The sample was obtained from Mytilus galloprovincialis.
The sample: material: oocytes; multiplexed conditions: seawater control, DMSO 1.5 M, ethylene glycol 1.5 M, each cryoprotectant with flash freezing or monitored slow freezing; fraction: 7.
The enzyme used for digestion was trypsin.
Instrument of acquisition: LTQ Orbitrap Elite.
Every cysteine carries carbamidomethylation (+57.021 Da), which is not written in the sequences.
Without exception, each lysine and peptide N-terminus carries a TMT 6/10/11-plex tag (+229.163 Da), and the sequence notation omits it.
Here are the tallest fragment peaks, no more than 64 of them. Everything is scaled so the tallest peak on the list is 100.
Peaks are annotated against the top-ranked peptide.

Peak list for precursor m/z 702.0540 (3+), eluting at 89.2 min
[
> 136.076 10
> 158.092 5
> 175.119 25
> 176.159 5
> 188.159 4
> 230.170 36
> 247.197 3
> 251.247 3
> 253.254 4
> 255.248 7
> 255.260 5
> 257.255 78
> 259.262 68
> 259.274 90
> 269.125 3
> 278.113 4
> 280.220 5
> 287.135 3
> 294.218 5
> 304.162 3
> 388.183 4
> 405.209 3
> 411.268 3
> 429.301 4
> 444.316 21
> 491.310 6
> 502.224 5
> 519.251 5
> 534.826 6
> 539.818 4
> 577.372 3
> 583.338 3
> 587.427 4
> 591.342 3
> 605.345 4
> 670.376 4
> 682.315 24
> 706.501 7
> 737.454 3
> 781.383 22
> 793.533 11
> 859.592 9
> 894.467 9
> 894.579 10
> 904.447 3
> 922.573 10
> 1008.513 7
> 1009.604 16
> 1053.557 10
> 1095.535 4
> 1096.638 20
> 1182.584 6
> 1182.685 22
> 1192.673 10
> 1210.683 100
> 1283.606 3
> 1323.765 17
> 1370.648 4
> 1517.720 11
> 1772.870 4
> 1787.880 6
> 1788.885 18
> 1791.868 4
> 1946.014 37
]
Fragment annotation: 175.119 = y1; 304.162 = y2; 405.209 = y3; 519.251 = y4; 682.315 = y5; 781.383 = y6; 894.467 = y7; 1008.513 = y8; 1095.535 = y9; 1182.584 = y10; 1370.648 = y12; 1517.720 = y13; 587.427 = b1; 294.218 = b1++; 411.268 = b3++; 922.573 = b4; 1009.604 = b5; 1096.638 = b6; 1210.683 = b7; 1323.765 = b8; 158.092 = y1-NH3; 287.135 = y2-NH3; 388.183 = y3-NH3; 502.224 = y4-NH3; 539.818 = b6-H2O++; 1192.673 = b7-H2O; 706.501 = a2; 793.533 = a3; 894.579 = a4; 1182.685 = a7; 278.113 = int(YN); 136.076 = imm. Y; 230.170 = tag ion
Putative peptide: KFSTSSNIVYNTER, high
Molecular formula: C87[13C]8H152N22[15N]2O29
Precursor error: +1.7 ppm
Bonds covered: 13 of 13
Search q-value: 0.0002
Precursor neutral mass: 2103.140 Da
Order not shown by the fragments: none